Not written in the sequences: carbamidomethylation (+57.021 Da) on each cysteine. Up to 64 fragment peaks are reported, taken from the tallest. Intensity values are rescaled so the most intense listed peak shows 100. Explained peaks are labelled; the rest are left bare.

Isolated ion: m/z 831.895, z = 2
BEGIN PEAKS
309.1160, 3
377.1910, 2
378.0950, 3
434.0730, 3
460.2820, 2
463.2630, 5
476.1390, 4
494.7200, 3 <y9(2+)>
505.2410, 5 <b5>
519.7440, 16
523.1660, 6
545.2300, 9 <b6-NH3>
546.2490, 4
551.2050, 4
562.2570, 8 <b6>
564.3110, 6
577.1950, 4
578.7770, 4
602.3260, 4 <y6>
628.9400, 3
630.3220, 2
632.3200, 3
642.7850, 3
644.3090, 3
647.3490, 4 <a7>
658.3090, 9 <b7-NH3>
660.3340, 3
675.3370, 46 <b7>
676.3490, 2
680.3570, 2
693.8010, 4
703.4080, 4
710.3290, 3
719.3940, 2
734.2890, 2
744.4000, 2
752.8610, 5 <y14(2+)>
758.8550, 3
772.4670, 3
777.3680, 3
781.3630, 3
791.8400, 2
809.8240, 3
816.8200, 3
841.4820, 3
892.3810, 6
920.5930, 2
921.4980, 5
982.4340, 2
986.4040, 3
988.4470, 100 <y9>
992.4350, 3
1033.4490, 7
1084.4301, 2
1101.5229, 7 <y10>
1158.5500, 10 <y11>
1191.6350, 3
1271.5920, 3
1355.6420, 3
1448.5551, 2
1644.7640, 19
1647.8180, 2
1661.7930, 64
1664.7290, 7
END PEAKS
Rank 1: SAFAQGIPECGADALR (highly likely, 90%)
Molecular formula: C70H111N21O24S
Bond coverage: 5 of 15
From protein: Valine--tRNA ligase, mitochondrial (PDIGIT_LOCUS2182, A0A9W4XL70)
Taxon: Periconia digitata
Precursor neutral mass: 1661.775 Da
Order not fixed by the main ion series: S1-A2, F3-Q5, P8-C10, G11-R16

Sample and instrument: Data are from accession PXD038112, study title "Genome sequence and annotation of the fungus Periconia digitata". The specimen is from Periconia digitata. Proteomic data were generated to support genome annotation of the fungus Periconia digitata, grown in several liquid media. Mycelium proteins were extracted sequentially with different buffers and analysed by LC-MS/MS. Recorded for this sample: strain: Y3 (CNCM I-4278); material: mycelium. Protein cleavage by trypsin. The data come from timsTOF Pro.